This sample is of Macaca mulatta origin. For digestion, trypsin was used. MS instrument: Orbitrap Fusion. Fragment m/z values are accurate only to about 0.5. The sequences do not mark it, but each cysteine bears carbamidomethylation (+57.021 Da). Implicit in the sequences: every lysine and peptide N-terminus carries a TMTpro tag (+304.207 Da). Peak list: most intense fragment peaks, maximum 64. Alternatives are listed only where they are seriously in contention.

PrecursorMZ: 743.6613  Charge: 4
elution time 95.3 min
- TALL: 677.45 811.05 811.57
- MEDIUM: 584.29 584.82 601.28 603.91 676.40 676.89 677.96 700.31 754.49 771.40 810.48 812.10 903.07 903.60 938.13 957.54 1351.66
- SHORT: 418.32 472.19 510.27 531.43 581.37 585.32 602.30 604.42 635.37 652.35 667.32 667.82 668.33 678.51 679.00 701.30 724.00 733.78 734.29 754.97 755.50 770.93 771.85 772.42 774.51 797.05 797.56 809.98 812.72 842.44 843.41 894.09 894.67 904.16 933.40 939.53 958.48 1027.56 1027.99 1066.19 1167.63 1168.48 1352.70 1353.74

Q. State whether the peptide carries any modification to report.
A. No, there is none to report.

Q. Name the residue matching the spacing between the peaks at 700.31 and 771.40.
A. Here the gap is 71.09, a match for alanine (A) with its residue mass of 71.04.

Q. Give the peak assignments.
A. 472.19 (y3 +CHR) | 601.28 (y4 +E) | 700.31 (y5 +V) | 771.40 (y6 +A) | 842.44 (y7 +A) | 957.54 (y8 +D) | 1167.63 (y10 +PL) | 1351.66 (y12 +PS) | 676.40 (y12^2+) | 809.98 (y15^2+ +PGI) | 418.32 (b1 +L) | 531.43 (b2 +L) | 774.51 (b4 +QD) | 603.91 (b5^2+ +K) | 677.45 (b6^2+ +F) | 754.49 (b8^2+ +PG) | 811.05 (b9^2+ +I) | 903.07 (b11^2+ +PS) | 939.53 (y8-18) | 894.09 (b11-18^2+) | 584.29 (y10^2+ or y4-17) | 602.30 (y4 isotope) | 701.30 (y5 isotope) | 843.41 (y7 isotope) | 958.48 (y8 isotope) | 1168.48 (y10 isotope) | 1352.70 (y12 isotope)

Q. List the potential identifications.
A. LLQDKFPGIPSPLDAAVECHR
Estimated confidence: 99%

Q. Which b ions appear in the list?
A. b1, b2, b4, b5, b6, b8, b9 and b11.

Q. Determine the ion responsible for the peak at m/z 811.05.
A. m/z: 811.05 | Ion: b9^2+ | Description: the first 9 residues (LLQDKFPGI), charge 2+